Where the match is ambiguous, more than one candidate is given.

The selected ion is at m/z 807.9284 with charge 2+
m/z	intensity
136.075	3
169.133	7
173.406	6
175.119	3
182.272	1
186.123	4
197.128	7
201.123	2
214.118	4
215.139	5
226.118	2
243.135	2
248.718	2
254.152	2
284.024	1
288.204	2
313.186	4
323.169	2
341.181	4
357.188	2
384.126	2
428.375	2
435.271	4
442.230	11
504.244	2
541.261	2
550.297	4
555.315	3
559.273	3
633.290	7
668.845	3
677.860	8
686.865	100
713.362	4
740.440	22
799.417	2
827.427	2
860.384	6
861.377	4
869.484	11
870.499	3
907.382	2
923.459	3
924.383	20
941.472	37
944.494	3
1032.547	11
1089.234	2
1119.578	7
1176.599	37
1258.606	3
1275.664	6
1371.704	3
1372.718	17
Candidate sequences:
- EIPVGSYEPNQLIR | firm, 99%
Modified residues: none | Chemical formula: C72H115N19O23 | Calculated monoisotopic mass: 1613.8413 Da | Precursor mass error: +0.6 ppm | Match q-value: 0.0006 | Species: Ferrimicrobium acidiphilum | Order not fixed by the main ion series: E1-I2, P9-L12
Annotated peaks: 136.075 (immonium Y) | 169.133 (PV-CO internal) | 175.119 (y1) | 197.128 (PV internal) | 215.139 (a2) | 243.135 (b2) | 254.152 (PVG internal) | 288.204 (y2) | 341.181 (PVGS internal) | 504.244 (PVGSY internal) | 633.290 (PVGSYE internal) | 677.860 (y12-H2O²⁺) | 686.865 (y12²⁺) | 740.440 (y6) | 799.417 (p-NH3²⁺) | 869.484 (y7) | 1032.547 (y8) | 1119.578 (y9) | 1176.599 (y10) | 1275.664 (y11) | 1372.718 (y12)

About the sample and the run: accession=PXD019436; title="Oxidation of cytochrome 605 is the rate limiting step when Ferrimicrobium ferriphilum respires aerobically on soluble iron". In terms of species, the sample is from Ferrimicrobium acidiphilum DSM 19497. The study asks which respiratory proteins let the acidophilic actinobacterium Ferrimicrobium acidiphilum oxidise extracellular ferrous iron, combining in situ absorbance kinetics on intact cells with genomic and proteomic analysis. For the proteome, a single cell pellet was digested and fractionated offline into 12 fractions, each analysed by LC-MS/MS. Conditions of this sample: strain: DSM 19497; material: cells. The enzyme used for digestion was trypsin. Note that the data were acquired on Orbitrap Fusion with HCD fragmentation.